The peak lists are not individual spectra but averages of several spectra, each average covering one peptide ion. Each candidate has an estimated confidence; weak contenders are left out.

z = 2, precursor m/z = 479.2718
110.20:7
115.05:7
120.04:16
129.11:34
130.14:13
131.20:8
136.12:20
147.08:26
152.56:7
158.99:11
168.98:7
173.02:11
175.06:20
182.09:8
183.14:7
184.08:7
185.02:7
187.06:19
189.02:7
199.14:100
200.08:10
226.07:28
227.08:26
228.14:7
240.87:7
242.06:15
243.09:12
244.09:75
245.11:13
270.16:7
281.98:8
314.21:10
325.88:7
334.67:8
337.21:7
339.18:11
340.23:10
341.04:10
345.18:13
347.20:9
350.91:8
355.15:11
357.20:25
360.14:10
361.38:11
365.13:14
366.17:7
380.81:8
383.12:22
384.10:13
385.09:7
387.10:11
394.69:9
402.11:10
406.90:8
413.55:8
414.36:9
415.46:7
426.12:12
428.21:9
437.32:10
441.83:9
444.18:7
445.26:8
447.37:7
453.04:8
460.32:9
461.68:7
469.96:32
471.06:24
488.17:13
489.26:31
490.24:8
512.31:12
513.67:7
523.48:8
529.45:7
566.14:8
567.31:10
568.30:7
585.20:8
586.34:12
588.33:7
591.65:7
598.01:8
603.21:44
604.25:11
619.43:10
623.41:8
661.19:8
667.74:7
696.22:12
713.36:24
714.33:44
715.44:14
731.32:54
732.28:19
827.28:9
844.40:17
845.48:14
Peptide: LLQNSGTPK (99%)
PTMs: none | Elemental formula: C41H72N12O14 | Theoretical neutral mass: 956.5291 Da | Matched intensity: 42% | Bonds covered: 8 of 8 | Residues whose order the peaks leave open: none
Annotated peaks:
129.11	y1-18
147.08	y1
199.14	a2
226.07	y2-18
244.09	y2
337.21	b3-18
345.18	y3
355.15	b3
402.11	y4
469.96	prec-18^2+
489.26	y5
490.24	y5 isotope
603.21	y6
604.25	y6 isotope
713.36	y7-18
714.33	b7
715.44	b7 isotope
731.32	y7
732.28	y7 isotope
844.40	y8

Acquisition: The origin of the sample is Zea mays. Dissociation method: HCD. Fragments were measured at unit resolution, so match them within 0.5 m/z.